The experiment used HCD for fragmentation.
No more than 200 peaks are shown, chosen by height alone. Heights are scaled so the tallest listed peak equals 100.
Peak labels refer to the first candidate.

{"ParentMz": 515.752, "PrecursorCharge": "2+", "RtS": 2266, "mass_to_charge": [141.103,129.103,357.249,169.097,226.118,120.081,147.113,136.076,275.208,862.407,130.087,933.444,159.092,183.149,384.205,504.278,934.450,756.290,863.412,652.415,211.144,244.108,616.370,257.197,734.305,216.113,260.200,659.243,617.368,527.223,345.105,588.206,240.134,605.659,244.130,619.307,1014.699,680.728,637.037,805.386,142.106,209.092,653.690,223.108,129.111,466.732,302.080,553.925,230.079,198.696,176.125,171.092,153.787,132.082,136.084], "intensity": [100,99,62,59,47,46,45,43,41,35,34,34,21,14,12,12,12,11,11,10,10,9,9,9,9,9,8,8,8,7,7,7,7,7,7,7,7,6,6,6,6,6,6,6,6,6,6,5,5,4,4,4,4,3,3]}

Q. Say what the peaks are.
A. 147.113 y1; 275.208 y2; 504.278 y4; 619.307 y5; 805.386 y6; 862.407 y7; 933.444 y8; 169.097 b2; 226.118 b3; 527.223 b5; 756.290 b7; 129.103 y1-18; 130.087 y1-17; 257.197 y2-18; 244.130 y4-17^2+; 141.103 a2; 216.113 int(GW-28); 230.079 int(DN); 244.108 int(GW); 345.105 int(DND); 159.092 immonium W; 142.106 a2 isotope; 863.412 y7 isotope; 934.450 y8 isotope

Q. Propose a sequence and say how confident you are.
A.
1) PAGWDNDKK [firm, 99%]